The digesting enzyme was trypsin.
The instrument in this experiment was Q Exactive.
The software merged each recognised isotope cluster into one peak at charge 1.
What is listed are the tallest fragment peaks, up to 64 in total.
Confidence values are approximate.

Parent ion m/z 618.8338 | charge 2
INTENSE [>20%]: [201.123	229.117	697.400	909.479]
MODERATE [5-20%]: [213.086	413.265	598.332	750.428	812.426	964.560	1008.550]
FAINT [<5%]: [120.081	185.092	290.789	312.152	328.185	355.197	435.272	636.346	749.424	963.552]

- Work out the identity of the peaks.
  {"435.272": "y(3)", "598.332": "y(4)", "697.400": "y(5)", "812.426": "y(6)", "909.479": "y(7)", "1008.550": "y(8)", "229.117": "b(2)", "328.185": "b(3)", "201.123": "a(2)", "185.092": "int(PD-CO)", "213.086": "int(PD)", "312.152": "int(VPD)", "120.081": "imm F"}

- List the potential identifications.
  {"DIVPDVYLFR": 0.99}

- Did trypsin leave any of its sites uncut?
  No site was missed.

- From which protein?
  Pentatricopeptide repeat-containing protein At4g30825, chloroplastic (At4g30825, O65567), residues 624 to 633; it is shared, with other genes numbering 1.

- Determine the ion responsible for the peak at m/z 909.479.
  The ion at m/z 909.479 is y(7), corresponding to the last 7 residues (PDVYLFR), charge 1+.

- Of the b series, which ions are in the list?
  b2 and b3.